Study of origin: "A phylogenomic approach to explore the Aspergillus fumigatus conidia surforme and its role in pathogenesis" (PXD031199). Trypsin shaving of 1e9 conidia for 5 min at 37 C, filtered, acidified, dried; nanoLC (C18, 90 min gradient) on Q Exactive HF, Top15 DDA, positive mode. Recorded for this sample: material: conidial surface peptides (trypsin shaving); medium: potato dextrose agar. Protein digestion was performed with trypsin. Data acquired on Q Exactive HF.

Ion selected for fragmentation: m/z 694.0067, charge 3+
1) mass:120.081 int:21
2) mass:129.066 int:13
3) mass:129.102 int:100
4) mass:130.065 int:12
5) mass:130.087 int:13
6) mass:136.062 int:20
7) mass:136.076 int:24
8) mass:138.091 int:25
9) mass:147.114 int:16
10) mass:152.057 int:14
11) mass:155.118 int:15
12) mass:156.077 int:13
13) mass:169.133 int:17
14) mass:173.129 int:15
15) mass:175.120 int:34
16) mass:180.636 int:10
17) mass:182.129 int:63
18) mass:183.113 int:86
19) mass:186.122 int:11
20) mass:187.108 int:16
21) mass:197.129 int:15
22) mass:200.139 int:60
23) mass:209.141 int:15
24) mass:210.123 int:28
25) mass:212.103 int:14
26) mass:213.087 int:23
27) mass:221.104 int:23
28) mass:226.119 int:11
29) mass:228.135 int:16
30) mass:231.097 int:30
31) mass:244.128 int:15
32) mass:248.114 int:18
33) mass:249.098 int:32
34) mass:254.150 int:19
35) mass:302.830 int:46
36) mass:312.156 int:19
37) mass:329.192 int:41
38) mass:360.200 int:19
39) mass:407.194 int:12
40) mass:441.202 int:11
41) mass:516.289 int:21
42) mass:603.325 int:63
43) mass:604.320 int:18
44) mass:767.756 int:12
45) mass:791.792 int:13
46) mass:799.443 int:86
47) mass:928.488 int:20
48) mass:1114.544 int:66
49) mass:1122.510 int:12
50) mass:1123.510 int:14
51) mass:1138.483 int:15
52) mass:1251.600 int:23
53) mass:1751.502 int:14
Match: QVTEAATQHGEEPVSGVQGR
P(correct): 90%
Modified residues: none; Elemental formula: C85H138N28O33; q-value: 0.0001; Neutral mass: 2078.998 Da; Specificity: one end was not made by the enzyme; Residues whose order the peaks leave open: Q1-V2, T3-Q8, G10-E11, P13-V14, G16-V17, Q18-G19
Fragment matches: 175.12 y1, 200.14 a2, 210.12 b2-H2O, 226.12 internal AAT-H2O, 228.14 b2, 244.13 internal AAT, 312.16 b3-NH3, 360.20 y3, 441.20 b4-NH3, 516.29 y5, 603.33 y6, 799.44 y8, 928.49 y9, 1114.54 y11, 1251.60 y12